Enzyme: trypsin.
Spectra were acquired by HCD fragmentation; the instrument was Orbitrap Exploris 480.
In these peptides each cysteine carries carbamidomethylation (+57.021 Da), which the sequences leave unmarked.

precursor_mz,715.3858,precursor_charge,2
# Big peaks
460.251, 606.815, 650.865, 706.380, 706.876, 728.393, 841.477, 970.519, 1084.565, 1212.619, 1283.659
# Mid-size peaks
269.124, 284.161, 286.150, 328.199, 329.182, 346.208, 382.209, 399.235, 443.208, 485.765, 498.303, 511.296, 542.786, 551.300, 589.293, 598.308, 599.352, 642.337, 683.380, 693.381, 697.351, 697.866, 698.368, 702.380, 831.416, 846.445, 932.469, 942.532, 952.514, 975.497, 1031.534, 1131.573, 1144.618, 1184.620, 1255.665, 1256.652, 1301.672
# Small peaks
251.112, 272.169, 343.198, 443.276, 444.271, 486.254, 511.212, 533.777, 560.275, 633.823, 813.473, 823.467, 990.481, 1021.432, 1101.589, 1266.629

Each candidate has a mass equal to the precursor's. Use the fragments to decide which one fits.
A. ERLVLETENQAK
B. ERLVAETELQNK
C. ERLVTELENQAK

Candidate C, ERLVTELENQAK. b and y ions matched in the spectrum: 19 for A, 9 for B and 23 for C.

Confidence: 99%
Fragment annotation: 346.208 -> y3; 460.251 -> y4; 589.293 -> y5; 702.380 -> y6; 831.416 -> y7; 932.469 -> y8; 1031.534 -> y9; 1144.618 -> y10; 650.865 -> y11²⁺; 286.150 -> b2; 399.235 -> b3; 498.303 -> b4; 599.352 -> b5; 728.393 -> b6; 841.477 -> b7; 970.519 -> b8; 485.765 -> b8²⁺; 1084.565 -> b9; 542.786 -> b9²⁺; 1212.619 -> b10; 606.815 -> b10²⁺; 1283.659 -> b11; 642.337 -> b11²⁺; 328.199 -> y3-H2O; 329.182 -> y3-NH3; 269.124 -> b2-NH3; 382.209 -> b3-NH3; 823.467 -> b7-H2O; 952.514 -> b8-H2O; 533.777 -> b9-H2O²⁺; 598.308 -> b10-NH3²⁺; 1266.629 -> b11-NH3; 633.823 -> b11-NH3²⁺; 1184.620 -> a10; 1255.665 -> a11; 706.380 -> p-H2O²⁺; 706.876 -> p-NH3²⁺